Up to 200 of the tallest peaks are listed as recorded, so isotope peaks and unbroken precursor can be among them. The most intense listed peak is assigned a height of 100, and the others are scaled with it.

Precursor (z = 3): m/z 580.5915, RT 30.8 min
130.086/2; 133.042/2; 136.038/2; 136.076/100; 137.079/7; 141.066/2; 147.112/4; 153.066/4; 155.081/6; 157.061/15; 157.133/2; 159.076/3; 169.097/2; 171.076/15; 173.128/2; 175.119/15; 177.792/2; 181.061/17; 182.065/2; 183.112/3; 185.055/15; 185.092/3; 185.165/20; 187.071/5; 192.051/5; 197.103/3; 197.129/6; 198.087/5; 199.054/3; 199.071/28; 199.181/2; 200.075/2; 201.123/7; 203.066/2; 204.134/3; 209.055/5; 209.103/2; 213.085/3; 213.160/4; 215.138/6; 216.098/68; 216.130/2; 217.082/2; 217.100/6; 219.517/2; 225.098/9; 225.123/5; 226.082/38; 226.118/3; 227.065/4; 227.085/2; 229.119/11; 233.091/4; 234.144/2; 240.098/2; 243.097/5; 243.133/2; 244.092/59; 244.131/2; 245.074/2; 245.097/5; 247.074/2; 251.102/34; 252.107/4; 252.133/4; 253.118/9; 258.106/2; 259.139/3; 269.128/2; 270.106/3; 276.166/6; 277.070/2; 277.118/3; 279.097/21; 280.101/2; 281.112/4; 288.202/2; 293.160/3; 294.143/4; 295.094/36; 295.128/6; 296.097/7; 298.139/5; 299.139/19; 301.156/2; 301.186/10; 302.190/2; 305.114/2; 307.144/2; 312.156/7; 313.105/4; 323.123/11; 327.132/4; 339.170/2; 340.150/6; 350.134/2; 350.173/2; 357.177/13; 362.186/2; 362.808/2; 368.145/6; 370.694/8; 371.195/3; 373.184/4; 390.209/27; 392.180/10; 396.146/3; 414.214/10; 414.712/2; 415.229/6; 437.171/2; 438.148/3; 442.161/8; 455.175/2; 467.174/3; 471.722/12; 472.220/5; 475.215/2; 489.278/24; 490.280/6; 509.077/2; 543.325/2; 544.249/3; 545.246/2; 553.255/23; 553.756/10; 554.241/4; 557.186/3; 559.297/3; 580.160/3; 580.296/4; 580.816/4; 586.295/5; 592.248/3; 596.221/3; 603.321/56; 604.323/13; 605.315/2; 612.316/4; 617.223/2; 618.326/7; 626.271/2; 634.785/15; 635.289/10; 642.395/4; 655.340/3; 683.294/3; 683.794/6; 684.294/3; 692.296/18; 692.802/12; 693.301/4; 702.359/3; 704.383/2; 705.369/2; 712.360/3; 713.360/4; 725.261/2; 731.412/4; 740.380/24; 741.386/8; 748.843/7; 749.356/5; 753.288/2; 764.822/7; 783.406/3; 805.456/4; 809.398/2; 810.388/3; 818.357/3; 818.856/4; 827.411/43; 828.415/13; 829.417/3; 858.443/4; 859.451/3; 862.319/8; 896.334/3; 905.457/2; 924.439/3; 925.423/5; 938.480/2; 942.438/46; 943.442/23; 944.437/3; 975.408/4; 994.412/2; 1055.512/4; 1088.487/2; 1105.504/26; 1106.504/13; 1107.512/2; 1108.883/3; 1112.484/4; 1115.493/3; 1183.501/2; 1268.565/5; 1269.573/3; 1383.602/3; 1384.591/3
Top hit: NELDYYDSHNVNTR
P(correct): 0.99
Other possibilities: nothing close
Mods: none
Calculated mass: 1738.7547 Da
Error: -1.2 ppm
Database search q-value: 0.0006
Protein: Alpha-actinin-4 (Actn4, P57780)
Location: 482-495
Species: Mus musculus
Specificity: one end was not made by the enzyme
Order not fixed by the main ion series: N1-E2
Peaks accounted for: 136.076 = immonium Y, 137.079 = immonium Y isotope, 175.119 = y1, 185.055 = int. DS-H2O, 197.103 = int. SH-CO, 201.123 = int. LD-CO, 203.066 = int. DS, 215.138 = int. EL-CO, 216.098 = a2, 217.100 = a2 isotope, 225.098 = int. SH, 225.123 = int. EL-H2O, 226.082 = b2-H2O, 227.065 = b2-NH3, 227.085 = b2-H2O isotope, 229.119 = int. LD, 243.133 = int. EL, 244.092 = b2, 245.097 = b2 isotope, 251.102 = int. DY-CO, 252.107 = int. HN, 259.139 = y2-NH3, 276.166 = y2, 279.097 = int. DY, 280.101 = int. DY isotope, 293.160 = y5-H2O²⁺, 299.139 = int. YY-CO, 327.132 = int. YY, 339.170 = b3-H2O, 340.150 = b3-NH3, 357.177 = b3, 370.694 = y6²⁺, 371.195 = y6²⁺ isotope, 373.184 = y3-NH3, 390.209 = y3, 392.180 = int. LDY, 414.214 = y7²⁺, 414.712 = y7²⁺ isotope, 442.161 = int. DYY, 455.175 = b4-NH3, 471.722 = y8²⁺, 472.220 = y8²⁺ isotope, 489.278 = y4, 490.280 = y4 isotope, 544.249 = y9-H2O²⁺, 553.255 = y9²⁺, 553.756 = y9²⁺ isotope, 557.186 = int. DYYD, 586.295 = y5-NH3, 603.321 = y5, 604.323 = y5 isotope, 626.271 = y10-NH3²⁺, 634.785 = y10²⁺, 635.289 = y10²⁺ isotope, 683.294 = y11-H2O²⁺, 692.296 = y11²⁺, 692.802 = y11²⁺ isotope, 693.301 = y11²⁺ 2nd isotope, 740.380 = y6, 741.386 = y6 isotope, 748.843 = y12²⁺, 809.398 = y7-H2O, 810.388 = y7-NH3, 827.411 = y7, 828.415 = y7 isotope, 829.417 = y7 2nd isotope, 896.334 = b7-NH3, 942.438 = y8, 943.442 = y8 isotope, 944.437 = y8 2nd isotope, 1105.504 = y9, 1106.504 = y9 isotope, 1107.512 = y9 2nd isotope, 1268.565 = y10, 1269.573 = y10 isotope, 1383.602 = y11

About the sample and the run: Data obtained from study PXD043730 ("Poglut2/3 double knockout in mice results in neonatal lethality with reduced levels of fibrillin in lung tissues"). Organism: Mus musculus. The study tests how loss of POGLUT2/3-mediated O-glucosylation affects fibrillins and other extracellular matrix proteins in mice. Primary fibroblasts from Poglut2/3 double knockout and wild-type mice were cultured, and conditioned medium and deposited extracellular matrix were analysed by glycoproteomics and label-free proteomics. The digest was prepared with trypsin. Setup: Q Exactive, HCD.